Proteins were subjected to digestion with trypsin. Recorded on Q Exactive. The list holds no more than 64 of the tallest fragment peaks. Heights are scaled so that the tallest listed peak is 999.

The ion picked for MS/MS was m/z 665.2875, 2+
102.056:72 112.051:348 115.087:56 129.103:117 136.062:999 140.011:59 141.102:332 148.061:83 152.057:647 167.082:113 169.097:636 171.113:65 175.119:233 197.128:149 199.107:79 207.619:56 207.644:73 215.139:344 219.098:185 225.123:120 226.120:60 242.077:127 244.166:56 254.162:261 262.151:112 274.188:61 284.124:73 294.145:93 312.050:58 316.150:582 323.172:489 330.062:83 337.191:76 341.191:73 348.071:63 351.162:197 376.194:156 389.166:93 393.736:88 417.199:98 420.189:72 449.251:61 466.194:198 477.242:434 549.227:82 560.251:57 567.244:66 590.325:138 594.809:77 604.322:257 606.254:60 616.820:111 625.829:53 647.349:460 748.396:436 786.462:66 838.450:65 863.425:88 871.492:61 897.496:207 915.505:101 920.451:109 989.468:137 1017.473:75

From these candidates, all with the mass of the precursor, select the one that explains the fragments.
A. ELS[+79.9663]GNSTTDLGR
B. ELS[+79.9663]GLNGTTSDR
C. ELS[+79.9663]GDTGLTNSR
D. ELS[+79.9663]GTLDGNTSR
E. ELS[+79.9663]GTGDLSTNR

C
The b and y ions that match come to 3 for A, 3 for B, 9 for C, 5 for D and 5 for E.

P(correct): 99%
Fragment assignments:
mz,ion
647.349,y6
748.396,y7
477.242,y4
215.139,a2
175.119,y1
376.194,y3
590.325,y5
989.468,y10-H3PO4
225.123,b2-H2O
262.151,y2
920.451,y9
863.425,y8
102.056,a1